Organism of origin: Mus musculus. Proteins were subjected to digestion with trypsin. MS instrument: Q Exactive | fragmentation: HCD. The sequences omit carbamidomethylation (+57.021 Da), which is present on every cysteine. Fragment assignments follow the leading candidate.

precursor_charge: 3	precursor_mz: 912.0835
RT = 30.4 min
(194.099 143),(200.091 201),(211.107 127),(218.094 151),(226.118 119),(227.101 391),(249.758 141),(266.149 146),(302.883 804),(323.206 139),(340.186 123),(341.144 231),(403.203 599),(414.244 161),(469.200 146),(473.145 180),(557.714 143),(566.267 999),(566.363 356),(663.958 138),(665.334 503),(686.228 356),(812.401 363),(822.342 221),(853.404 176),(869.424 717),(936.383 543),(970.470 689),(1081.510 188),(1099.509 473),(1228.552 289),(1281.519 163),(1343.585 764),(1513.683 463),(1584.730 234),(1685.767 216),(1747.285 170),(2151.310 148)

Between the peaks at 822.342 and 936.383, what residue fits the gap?
The gap equals 114.041 and corresponds to asparagine (N), which has a residue mass of 114.043.

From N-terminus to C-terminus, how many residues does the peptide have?
The peptide is 25 residues long.

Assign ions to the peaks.
403.203,y4
566.267,y5
665.334,y6
812.401,y7
869.424,y8
970.470,y9
1099.509,y10
1228.552,y11
1343.585,y12
1513.683,y14
1584.730,y15
1685.767,y16
822.342,b7
936.383,b8
1081.510,y10-H2O
218.094,a2

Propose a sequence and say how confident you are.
{"NMKDEGFNITAGIDEETGFVYGGNR": 0.99}

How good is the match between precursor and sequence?
The calculated value is m/z 912.0853, and the resulting error is -2.0 ppm.

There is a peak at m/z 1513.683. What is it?
m/z 1513.683 is due to y14, that is, the last 14 residues (GIDEETGFVYGGNR), charge 1+.

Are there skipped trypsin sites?
1 altogether: after K3.